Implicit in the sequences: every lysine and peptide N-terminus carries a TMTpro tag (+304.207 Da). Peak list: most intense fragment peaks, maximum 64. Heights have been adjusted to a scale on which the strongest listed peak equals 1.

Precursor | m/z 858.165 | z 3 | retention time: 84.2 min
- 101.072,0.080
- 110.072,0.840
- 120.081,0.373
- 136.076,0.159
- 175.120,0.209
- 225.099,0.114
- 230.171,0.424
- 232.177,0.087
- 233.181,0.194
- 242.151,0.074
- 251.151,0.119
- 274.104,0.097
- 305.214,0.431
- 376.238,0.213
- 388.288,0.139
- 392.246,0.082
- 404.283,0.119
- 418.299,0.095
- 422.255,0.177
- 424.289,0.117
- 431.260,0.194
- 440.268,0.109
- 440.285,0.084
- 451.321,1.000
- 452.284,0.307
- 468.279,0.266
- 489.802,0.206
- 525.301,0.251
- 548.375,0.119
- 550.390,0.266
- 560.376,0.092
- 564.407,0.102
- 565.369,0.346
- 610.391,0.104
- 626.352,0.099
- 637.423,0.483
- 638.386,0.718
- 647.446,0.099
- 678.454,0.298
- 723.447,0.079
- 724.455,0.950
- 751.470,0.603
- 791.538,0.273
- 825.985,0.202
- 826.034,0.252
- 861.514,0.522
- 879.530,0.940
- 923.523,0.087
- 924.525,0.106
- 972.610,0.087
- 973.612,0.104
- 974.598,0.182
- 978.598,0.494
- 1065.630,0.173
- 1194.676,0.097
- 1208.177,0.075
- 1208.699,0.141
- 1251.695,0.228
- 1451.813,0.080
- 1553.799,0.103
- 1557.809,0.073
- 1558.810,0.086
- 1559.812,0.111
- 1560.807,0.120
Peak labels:
451.321,y(1)
550.390,y(2)
637.423,y(3)
724.455,y(4)
861.514,y(5)
431.260,y(5)(2+)
974.598,y(6)
1208.699,y(8)
468.279,b(1)
525.301,b(2)
638.386,b(3)
751.470,b(4)
879.530,b(5)
978.598,b(6)
1065.630,b(7)
1194.676,b(8)
1251.695,b(9)
1451.813,b(11)
422.255,y(5)-H2O(2+)
440.285,a(1)
610.391,a(3)
225.099,internal HS
242.151,internal LQ
251.151,internal LH
274.104,internal SEG
101.072,immonium Q
110.072,immonium H
120.081,immonium F
136.076,immonium Y
305.214,whole tag
Candidate peptides:
  YGLLQVSEGLSFLHSSVK	firm
Matched intensity: 66%
Cleavages seen: 17 of 17
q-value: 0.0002
Source protein: SCY1-like protein 2 (Scyl2, Q8CFE4)
Residues: 156-173
Species: Mus musculus
Measured neutral mass: 2571.473 Da

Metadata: The origin of the sample is Mus musculus. The study examines how protein solubility changes in mouse liver with age, profiling soluble and insoluble (insolubilome) protein fractions. Liver tissue fractions from mice of different ages were TMT 18-plex labelled, pooled and fractionated, so each run holds all conditions. The sample: run type: fraction series; material: liver; fraction: 22. The protease here was trypsin. The instrument was Orbitrap Exploris 480, and the fragmentation method was HCD.